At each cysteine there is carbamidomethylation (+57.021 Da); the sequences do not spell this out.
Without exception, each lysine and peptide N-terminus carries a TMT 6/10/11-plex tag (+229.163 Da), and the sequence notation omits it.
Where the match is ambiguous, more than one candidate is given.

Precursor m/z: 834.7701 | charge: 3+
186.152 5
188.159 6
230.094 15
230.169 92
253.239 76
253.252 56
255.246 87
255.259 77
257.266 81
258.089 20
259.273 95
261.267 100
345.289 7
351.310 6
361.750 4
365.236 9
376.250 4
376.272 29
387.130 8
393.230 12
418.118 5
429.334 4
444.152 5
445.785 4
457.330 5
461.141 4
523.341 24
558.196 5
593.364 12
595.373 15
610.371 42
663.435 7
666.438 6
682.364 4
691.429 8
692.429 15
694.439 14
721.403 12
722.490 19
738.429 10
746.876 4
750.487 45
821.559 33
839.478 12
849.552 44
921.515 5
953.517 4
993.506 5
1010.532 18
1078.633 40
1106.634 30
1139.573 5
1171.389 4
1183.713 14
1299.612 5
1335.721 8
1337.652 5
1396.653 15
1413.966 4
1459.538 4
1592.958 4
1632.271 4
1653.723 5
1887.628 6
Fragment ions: 376.272 [y1], 523.341 [y2], 610.371 [y3], 738.429 [y4], 839.478 [y5], 953.517 [y6], 1010.532 [y7], 1139.573 [y8], 1299.612 [y9], 1396.653 [y10], 1653.723 [y12], 393.230 [b1], 750.487 [b2], 849.552 [b3], 1106.634 [b5], 682.364 [b7++], 746.876 [b8++], 721.403 [y4-NH3], 993.506 [y7-NH3], 365.236 [a1], 722.490 [a2], 821.559 [a3], 1078.633 [a5], 387.130 [internal-PCE], 418.118 [internal-CPC], 444.152 [internal-PCEG], 461.141 [internal-CEGN], 558.196 [internal-PCEGN], 230.169 [cleaved tag]
Possible identities:
  YKVPCPCEGNTQSFK	0.99
Molecular formula: C102[13C]12H179N24[15N]3O31S2
Monoisotopic mass: 2501.3015 Da
Precursor error: -5.2 ppm
Bond coverage: 13 of 14
Source protein: Small subunit ribosomal protein S7 (MGAL_10B003314, A0A8B6E118)
Position in protein: 156-170
Measured neutral mass: 2501.288 Da
Order taken from the database: P4-C5

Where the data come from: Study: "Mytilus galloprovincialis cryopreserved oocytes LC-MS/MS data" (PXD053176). Sampled organism(s): Mytilus galloprovincialis. The sample: material: oocytes; multiplexed conditions: seawater control, DMSO 1.5 M, ethylene glycol 1.5 M, each cryoprotectant with flash freezing or monitored slow freezing; fraction: 7. Enzymatic digestion was performed using trypsin. Mass spectrometer used: LTQ Orbitrap Elite.